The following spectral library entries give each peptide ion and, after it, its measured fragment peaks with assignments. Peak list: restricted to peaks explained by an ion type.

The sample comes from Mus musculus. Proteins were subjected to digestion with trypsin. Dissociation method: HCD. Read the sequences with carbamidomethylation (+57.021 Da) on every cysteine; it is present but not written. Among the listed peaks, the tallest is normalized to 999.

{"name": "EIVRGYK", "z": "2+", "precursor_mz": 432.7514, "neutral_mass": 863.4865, "data": [[101.108,47,"immonium K"],[102.055,206,"a1"],[112.087,76,"immonium R-NH3"],[129.102,999,"y1-H2O"],[130.086,769,"y1-NH3"],[136.076,487,"immonium Y"],[147.113,587,"y1"],[215.139,790,"a2"],[225.123,69,"b2-H2O"],[240.650,82,"b4-H2O++"],[243.134,77,"b2"],[256.177,72,"int. VR"],[310.176,64,"y2"],[311.687,27,"y5++"],[324.193,36,"b3-H2O"],[367.198,138,"y3"],[368.229,76,"y6++"],[423.746,253,"parent-H2O++"],[480.293,148,"b4-H2O"],[498.304,37,"b4"],[505.291,48,"y4-H2O"],[506.273,58,"y4-NH3"],[523.299,118,"y4"],[527.332,29,"a5"],[537.315,279,"b5-H2O"],[555.326,94,"b5"],[605.338,197,"y5-NH3"],[622.367,591,"y5"],[690.394,213,"a6"],[700.378,150,"b6-H2O"],[718.386,136,"b6"],[735.455,101,"y6"]]}
Conf.: high, 99%

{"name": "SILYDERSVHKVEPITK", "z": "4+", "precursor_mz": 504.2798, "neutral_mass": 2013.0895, "data": [[110.072,130,"immonium H"],[129.102,228,"y1-H2O"],[130.086,102,"y1-NH3"],[136.076,179,"immonium Y"],[147.113,119,"y1"],[173.128,999,"a2"],[183.149,72,"int. PI-CO"],[201.123,129,"b2"],[211.144,40,"int. PI"],[229.118,13,"int. VE"],[230.150,53,"y2-H2O"],[248.160,173,"y2"],[249.160,100,"int. LY-CO"],[266.161,25,"int. HK"],[277.154,15,"int. LY"],[294.181,20,"int. PIT-H2O"],[312.191,39,"int. PIT"],[326.170,13,"int. VEP"],[361.244,12,"y3"],[392.181,11,"int. LYD"],[399.242,10,"y7-NH3++"],[407.755,17,"y7++"],[440.285,16,"y4-H2O"],[458.297,155,"y4"],[472.250,16,"int. ERSV"],[474.940,26,"y12+++"],[475.274,28,"y12+++ 13C"],[476.285,14,"y8++"],[567.636,13,"y14+++"],[567.970,21,"y14+++ 13C"],[569.329,38,"y10++"],[587.339,26,"y5"],[605.327,59,"y15+++"],[686.407,68,"y6"],[711.907,26,"y12++"],[712.407,28,"y12++ 13C"],[769.420,36,"y13++"],[769.920,50,"y13++ 13C"],[814.502,46,"y7"],[850.950,38,"y14++"]]}
Conf.: high, 99%

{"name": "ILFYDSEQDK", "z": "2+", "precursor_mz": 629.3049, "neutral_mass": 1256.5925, "data": [[101.071,84,"immonium Q"],[101.108,19,"immonium K"],[102.055,102,"immonium E"],[120.081,788,"immonium F"],[129.102,522,"y1-H2O"],[130.086,201,"y1-NH3"],[136.076,527,"immonium Y"],[147.113,264,"y1"],[185.056,30,"int. DS-H2O"],[189.087,27,"int. SE-CO"],[199.072,63,"int. SE-H2O"],[199.181,999,"a2"],[203.066,30,"int. DS"],[217.082,68,"int. SE"],[227.175,488,"b2"],[233.165,90,"int. LF-CO"],[244.093,85,"int. QD"],[258.108,27,"int. EQ"],[261.158,35,"int. LF"],[262.140,132,"y2"],[279.098,68,"int. YD"],[283.144,231,"int. FY-CO"],[311.138,27,"int. FY"],[345.140,23,"int. SEQ"],[366.129,27,"int. YDS"],[372.187,92,"y3-H2O"],[373.172,173,"y3-NH3"],[390.199,163,"y3"],[426.166,39,"int. FYD"],[460.168,29,"int. DSEQ"],[501.232,38,"y4-H2O"],[519.241,29,"y4"],[606.273,188,"y5"],[703.286,20,"y6-H2O"],[721.299,277,"y6"],[884.364,265,"y7"],[1013.424,28,"y8-H2O"],[1031.431,283,"y8"],[1144.511,60,"y9"]]}
Conf.: high, 99%

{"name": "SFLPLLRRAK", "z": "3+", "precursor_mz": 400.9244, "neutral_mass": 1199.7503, "data": [[112.087,11,"immonium R-NH3"],[120.081,420,"immonium F"],[129.102,76,"y1-H2O"],[130.087,35,"y1-NH3"],[147.113,39,"y1"],[183.149,134,"int. LP-CO"],[207.113,999,"a2"],[211.144,65,"int. LP"],[218.150,13,"y2"],[233.165,62,"int. FL-CO"],[235.108,150,"b2"],[261.160,12,"int. FL"],[324.228,12,"int. LPL"],[370.250,14,"y6-NH3++"],[374.252,18,"y3"],[418.777,237,"y7-NH3++"],[427.290,400,"y7++"],[475.319,89,"y8-NH3++"],[483.832,401,"y8++"],[513.327,13,"y4-NH3"],[557.366,67,"y9++"],[626.409,51,"y5-NH3"],[739.494,62,"y6-NH3"],[836.545,55,"y7-NH3"],[853.572,19,"y7"]]}
Conf.: high, 99%

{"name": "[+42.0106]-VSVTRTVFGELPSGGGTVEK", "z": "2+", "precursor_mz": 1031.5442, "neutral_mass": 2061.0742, "data": [[114.092,51,"a1"],[129.102,449,"y1-H2O"],[130.087,265,"y1-NH3"],[147.113,391,"y1"],[157.097,68,"int. PS-CO"],[185.093,49,"int. PS"],[201.124,269,"a2"],[229.118,153,"b2"],[258.145,505,"y2-H2O"],[273.119,45,"int. GGGT"],[276.155,308,"y2"],[299.135,61,"int. PSGG"],[310.176,146,"b3-H2O"],[356.157,69,"int. PSGGG"],[375.224,224,"y3"],[429.234,47,"b4"],[457.203,80,"int. PSGGGT"],[476.273,76,"y4"],[533.293,62,"y5"],[585.336,78,"b5"],[590.314,75,"y6"],[647.336,201,"y7"],[734.368,80,"y8"],[757.456,126,"a7"],[785.450,154,"b7"],[813.408,141,"y9-H2O"],[831.421,757,"y9"],[932.518,291,"b8"],[944.503,64,"y10"],[989.537,188,"b9"],[1022.532,79,"parent-H2O++"],[1090.593,274,"a10"],[1118.584,999,"b10"],[1203.671,209,"a11"],[1231.669,939,"b11"],[1415.763,52,"b13"],[1915.967,76,"b19"]]}
Conf.: high, 99%